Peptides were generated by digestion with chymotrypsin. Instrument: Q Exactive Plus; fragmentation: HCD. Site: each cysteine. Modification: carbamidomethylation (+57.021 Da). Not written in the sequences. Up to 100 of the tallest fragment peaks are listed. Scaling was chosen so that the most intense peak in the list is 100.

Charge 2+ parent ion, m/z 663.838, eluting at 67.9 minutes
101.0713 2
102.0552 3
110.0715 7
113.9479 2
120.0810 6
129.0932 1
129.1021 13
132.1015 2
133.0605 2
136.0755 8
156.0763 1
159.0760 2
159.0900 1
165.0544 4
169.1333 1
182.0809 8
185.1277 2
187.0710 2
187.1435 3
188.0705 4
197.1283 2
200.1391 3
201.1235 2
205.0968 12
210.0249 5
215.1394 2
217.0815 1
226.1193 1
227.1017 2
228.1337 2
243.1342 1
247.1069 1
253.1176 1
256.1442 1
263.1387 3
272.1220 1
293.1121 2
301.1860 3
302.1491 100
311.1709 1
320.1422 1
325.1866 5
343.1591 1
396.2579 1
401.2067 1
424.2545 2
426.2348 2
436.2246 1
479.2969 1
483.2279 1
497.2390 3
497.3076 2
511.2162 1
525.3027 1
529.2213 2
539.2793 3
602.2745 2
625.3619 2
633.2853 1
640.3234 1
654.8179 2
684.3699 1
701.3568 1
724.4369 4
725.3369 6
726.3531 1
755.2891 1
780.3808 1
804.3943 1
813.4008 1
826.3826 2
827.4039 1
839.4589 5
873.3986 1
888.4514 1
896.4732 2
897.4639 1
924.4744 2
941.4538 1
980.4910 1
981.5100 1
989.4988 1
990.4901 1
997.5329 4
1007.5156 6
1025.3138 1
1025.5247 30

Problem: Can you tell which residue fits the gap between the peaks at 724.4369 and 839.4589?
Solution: The gap is 115.0220, which matches aspartate (D), residue mass 115.0269.

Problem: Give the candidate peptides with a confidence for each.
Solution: KATPVQVDGEPW - confident, 99%

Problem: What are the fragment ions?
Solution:
imm. Q 101.0713
imm. E 102.0552
int GE-28 159.0760
imm. W 159.0900
int PV-28 169.1333
int GE 187.0710
int PV 197.1283
b2 200.1391
y1 205.0968
int EP 227.1017
int VQ 228.1337
int VDG 272.1220
b3 301.1860
y2 302.1491
int PVQ 325.1866
int QVD 343.1591
int PVQV 424.2545
int TPVQ 426.2348
b5-18 479.2969
b5 497.3076
int PVQVD 539.2793
b6 625.3619
b7 724.4369
b8 839.4589
b9 896.4732
a10 997.5329
b10-18 1007.5156
b10 1025.5247